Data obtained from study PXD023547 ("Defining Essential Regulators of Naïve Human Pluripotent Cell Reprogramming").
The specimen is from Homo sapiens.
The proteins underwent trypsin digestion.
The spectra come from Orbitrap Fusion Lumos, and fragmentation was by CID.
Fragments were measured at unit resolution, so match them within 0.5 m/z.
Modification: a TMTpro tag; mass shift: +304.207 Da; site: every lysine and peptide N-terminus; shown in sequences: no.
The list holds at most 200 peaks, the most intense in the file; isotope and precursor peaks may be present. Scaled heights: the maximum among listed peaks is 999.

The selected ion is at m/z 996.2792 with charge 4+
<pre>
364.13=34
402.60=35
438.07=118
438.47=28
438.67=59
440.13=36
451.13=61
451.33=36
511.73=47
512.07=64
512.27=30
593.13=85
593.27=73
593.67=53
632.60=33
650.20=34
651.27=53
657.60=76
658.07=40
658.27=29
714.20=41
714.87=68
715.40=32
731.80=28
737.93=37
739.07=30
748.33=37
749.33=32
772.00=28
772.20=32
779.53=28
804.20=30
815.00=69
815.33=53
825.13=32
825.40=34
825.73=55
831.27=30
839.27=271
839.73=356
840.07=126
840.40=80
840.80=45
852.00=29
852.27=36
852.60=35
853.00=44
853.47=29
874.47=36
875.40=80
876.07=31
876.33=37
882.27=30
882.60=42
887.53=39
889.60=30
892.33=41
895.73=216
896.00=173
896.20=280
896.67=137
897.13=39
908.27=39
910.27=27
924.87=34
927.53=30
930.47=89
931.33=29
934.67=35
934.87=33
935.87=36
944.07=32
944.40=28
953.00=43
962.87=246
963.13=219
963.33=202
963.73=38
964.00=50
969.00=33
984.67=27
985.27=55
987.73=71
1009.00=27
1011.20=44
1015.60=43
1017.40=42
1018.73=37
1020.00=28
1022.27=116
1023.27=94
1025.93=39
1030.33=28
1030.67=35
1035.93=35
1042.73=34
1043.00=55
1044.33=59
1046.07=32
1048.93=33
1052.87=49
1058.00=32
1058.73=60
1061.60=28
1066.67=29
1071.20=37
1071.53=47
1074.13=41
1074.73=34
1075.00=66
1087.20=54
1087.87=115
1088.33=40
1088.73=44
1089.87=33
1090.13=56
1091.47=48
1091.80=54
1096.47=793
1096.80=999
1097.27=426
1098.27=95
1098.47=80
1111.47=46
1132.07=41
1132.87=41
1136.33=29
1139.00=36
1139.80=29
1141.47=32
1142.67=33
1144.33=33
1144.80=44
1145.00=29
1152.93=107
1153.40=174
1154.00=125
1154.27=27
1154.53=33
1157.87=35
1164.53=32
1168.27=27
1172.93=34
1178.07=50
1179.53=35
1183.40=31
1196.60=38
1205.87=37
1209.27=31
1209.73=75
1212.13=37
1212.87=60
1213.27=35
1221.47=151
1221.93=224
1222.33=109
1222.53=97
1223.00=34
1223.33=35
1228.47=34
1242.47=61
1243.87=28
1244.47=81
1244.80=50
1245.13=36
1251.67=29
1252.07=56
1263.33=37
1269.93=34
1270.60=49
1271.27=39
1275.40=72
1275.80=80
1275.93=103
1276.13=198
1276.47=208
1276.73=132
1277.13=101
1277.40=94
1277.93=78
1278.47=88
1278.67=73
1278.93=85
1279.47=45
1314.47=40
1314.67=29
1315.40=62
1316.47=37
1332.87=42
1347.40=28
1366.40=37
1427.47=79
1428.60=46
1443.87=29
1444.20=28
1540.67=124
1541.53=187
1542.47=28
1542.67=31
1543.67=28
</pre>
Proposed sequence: EQQNAFYEILHLPNLNEEQRN[Deamidated]GFIQSLK - 45%; EQQNAFYEILHLPN[Deamidated]LNEEQRNGFIQSLK - 20%; EQQNAFYEILHLPNLN[Deamidated]EEQRNGFIQSLK - 10%
Fragment assignments under the best match: 651.27 y3, 839.73 b11^2, 896.20 b12^2, 962.87 b21^3, 1022.27 b6, 1023.27 b6 isotope, 1096.80 y16^2, 1153.40 y17^2, 1221.93 y18^2, 1244.47 b18^2, 1314.47 b8, 1540.67 b10